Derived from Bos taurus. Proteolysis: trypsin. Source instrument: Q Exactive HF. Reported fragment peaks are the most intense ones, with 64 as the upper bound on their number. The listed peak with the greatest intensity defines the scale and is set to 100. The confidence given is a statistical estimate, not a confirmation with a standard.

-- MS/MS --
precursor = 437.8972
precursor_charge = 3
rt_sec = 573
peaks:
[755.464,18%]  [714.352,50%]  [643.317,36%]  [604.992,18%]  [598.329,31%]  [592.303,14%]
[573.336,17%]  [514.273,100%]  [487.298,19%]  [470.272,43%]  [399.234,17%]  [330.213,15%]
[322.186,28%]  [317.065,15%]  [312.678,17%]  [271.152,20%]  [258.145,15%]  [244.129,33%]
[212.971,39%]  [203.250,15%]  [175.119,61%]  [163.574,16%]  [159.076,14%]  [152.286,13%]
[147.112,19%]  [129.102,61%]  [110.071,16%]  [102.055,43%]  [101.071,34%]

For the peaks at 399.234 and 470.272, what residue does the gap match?
The peaks are 71.038 apart, matching alanine (A) with residue mass 71.037.

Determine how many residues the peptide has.
Residues: 14.

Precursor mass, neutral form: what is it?
A neutral mass of 1310.670 Da follows from (m/z − 1.00728) × 3.

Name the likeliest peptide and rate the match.
KQAAAQAEGGRPGA
ID confidence: secure

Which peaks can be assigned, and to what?
514.273: y(6)
714.352: y(8)
102.055: imm. E
470.272: b(5)
643.317: y(7)
101.071: imm. Q
244.129: y(3)
598.329: b(6)
271.152: GGR internal
399.234: b(4)